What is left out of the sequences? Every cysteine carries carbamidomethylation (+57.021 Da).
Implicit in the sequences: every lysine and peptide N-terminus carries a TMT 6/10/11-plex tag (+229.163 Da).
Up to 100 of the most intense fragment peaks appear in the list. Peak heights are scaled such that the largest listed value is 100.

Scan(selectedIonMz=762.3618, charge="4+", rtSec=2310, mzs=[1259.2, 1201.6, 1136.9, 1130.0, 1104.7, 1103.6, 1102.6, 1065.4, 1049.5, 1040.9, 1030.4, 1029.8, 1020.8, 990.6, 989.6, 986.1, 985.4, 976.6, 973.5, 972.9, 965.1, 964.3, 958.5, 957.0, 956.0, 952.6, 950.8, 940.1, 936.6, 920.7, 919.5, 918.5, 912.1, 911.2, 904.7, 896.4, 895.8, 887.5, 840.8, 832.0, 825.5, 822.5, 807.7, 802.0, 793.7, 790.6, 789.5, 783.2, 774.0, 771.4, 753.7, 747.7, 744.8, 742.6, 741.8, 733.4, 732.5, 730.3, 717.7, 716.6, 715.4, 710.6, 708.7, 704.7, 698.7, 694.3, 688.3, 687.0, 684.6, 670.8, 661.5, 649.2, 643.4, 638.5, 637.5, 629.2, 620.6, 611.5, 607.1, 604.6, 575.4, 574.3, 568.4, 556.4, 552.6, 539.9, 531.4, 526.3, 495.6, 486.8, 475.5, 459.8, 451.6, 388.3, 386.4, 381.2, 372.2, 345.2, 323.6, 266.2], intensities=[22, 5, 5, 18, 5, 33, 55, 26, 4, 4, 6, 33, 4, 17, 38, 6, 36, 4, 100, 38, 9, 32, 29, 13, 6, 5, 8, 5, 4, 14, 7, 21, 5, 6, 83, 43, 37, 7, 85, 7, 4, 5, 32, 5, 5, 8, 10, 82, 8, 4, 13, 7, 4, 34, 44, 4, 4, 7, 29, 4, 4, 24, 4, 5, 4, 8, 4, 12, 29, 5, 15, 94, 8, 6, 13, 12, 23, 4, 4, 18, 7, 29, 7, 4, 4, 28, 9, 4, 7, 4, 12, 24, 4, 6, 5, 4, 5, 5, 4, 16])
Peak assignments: 266.2 y4^2 | 459.8 b7^2 | 475.5 b3 | 531.4 y4 | 539.9 y9^2 | 556.4 b4-H2O | 574.3 b4 | 575.4 b4+i | 604.6 y10^2 | 620.6 b10^2 | 649.2 y16^3 | 661.5 b5 | 684.6 b11^2 | 687.0 y17^3 | 710.6 y18^3 | 717.7 y12^2 | 741.8 b12^2 | 753.7 y19^3 | 771.4 b6-H2O | 783.2 y13^2 | 789.5 b6 | 807.7 b13^2 | 840.8 y14^2 | 887.5 y7-NH3 | 904.7 y15^2 or y7 | 918.5 b7 | 919.5 b7+i | 920.7 b15^2 | 958.5 b24^3 | 972.9 y16^2 | 985.4 b16^2 | 989.6 b8 | 990.6 b8+i | 1029.8 y17^2 | 1065.4 y18^2 | 1102.6 b9 | 1103.6 b9+i | 1130.0 y19^2
Candidates, best first: {"SGTVSQEALHQDMPEESSEEDSLRR": "99%"}
Precursor error: +1.1 ppm
Matched intensity: 65%
Cleavages seen: 15 of 24
Taxon: Homo sapiens

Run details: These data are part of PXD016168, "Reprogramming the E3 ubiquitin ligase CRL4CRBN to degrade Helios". The sample was taken from Homo sapiens. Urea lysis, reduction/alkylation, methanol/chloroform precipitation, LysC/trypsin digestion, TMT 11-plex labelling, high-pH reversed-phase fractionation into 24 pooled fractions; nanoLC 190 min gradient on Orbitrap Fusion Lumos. Protein digestion was performed with trypsin. Acquisition details: instrument Orbitrap Fusion Lumos, fragmentation CID. Low-resolution MS/MS; allow 0.5 m/z on fragment masses.